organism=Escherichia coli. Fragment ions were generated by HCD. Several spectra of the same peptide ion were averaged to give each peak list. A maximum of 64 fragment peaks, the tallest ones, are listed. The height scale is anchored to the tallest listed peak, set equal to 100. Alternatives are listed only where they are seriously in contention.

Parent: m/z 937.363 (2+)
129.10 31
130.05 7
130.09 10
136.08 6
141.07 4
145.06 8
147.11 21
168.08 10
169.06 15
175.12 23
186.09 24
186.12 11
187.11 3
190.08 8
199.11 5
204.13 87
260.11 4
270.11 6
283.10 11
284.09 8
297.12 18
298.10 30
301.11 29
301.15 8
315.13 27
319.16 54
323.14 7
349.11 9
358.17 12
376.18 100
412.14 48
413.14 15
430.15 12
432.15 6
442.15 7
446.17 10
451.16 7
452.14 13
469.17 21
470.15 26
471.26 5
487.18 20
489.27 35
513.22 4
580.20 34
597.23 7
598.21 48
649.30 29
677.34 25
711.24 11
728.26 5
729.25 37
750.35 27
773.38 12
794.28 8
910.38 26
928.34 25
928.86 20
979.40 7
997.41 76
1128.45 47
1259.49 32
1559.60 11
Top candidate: QGEN[Deamidated]GQMMSC[Carbamidomethyl]TC[Carbamidomethyl]LGN[Deamidated]GK
ID confidence: 99%
Chemical formula: C70H116N22O30S4
Marked peaks: 376.18: y(4) | 204.13: y(2) | 997.41: y(9) | 319.16: y(3) | 598.21: b(6)-NH3 | 412.14: b(4)-H2O | 1128.45: y(10) | 729.25: b(7)-NH3 | 489.27: y(5) | 1259.49: y(11) | 129.10: y(1)-H2O | 298.10: b(3)-NH3 | 649.30: y(6) | 301.11: internal N[Deamidated]GQ | 750.35: y(7) | 315.13: b(3) | 910.38: y(8) | 470.15: b(5)-NH3 | 186.09: b(2) | 147.11: y(1) | 469.17: b(5)-H2O | 487.18: b(5) | 297.12: b(3)-H2O | 169.06: b(2)-NH3 | 358.17: y(4)-H2O | 430.15: b(4) | 1559.60: y(14) | 186.12: y(2)-H2O | 168.08: b(2)-H2O | 130.09: y(1)-NH3 | 446.17: internal C[Carbamidomethyl]LGN[Deamidated] | 349.11: internal SC[Carbamidomethyl]T | 301.15: y(3)-H2O | 597.23: b(6)-H2O | 979.40: y(9)-H2O | 432.15: internal N[Deamidated]GQM | 728.26: b(7)-H2O | 260.11: internal QM | 187.11: y(2)-NH3